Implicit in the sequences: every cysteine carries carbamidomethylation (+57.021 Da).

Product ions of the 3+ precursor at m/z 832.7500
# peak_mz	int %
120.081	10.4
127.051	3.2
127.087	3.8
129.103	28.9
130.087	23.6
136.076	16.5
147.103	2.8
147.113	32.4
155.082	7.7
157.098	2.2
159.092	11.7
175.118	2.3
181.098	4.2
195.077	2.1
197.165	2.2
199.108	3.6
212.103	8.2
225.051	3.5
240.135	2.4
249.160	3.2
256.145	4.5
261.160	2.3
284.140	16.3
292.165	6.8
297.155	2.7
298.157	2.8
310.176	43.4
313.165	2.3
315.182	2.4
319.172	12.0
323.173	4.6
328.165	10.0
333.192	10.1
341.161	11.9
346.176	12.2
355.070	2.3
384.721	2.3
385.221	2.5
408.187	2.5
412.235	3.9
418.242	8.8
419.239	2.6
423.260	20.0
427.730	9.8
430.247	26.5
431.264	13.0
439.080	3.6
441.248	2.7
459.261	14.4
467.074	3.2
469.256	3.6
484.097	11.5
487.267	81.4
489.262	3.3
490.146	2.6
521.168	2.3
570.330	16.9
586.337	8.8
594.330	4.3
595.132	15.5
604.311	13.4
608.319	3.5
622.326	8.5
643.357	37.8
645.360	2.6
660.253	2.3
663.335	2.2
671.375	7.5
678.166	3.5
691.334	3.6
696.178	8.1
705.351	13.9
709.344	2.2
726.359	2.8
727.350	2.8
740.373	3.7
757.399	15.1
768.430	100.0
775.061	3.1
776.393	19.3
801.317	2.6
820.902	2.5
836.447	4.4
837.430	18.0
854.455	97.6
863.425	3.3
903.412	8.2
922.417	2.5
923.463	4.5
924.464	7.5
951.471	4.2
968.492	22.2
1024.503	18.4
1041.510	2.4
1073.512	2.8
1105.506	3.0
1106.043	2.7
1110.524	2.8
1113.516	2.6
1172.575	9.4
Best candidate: LRN[+0.9840]NYAPPRGDLCNPNGVGPWK, probability 0.45 / LRNNYAPPRGDLCNPNGVGPWK as its M+1 isotope, probability 0.35 / LRNN[+0.9840]YAPPRGDLCNPNGVGPWK, probability 0.05
Protein match: Phenylethanolamine N-methyltransferase (PNMT, P11086) | Neutral mass: 2495.228 Da
Marked peaks, assuming the first: 854.455 y8, 487.267 y4, 643.357 y6, 147.113 y1, 129.103 y1-H2O, 430.247 y3, 130.087 y1-NH3, 968.492 y9, 837.430 y8-NH3, 136.076 imm. Y, 284.140 PW internal, 757.399 y7, 341.161 GPW internal, 159.092 imm. W, 333.192 y2, 328.165 NGVG internal, 427.730 y8^2+, 586.337 y5, 212.103 NP internal, 155.082 GP internal, 256.145 PW-CO internal, 951.471 y9-NH3, 412.235 y3-H2O, 127.087 b2-NH3^2+, 740.373 y7-NH3, 469.256 y4-H2O, 1105.506 y20-NH3^2+, 1073.512 b20-H2O^2+, 385.221 b3, 315.182 y2-H2O, 157.098 GV internal

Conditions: The sample material stems from Homo sapiens. Precursor fragmentation: HCD.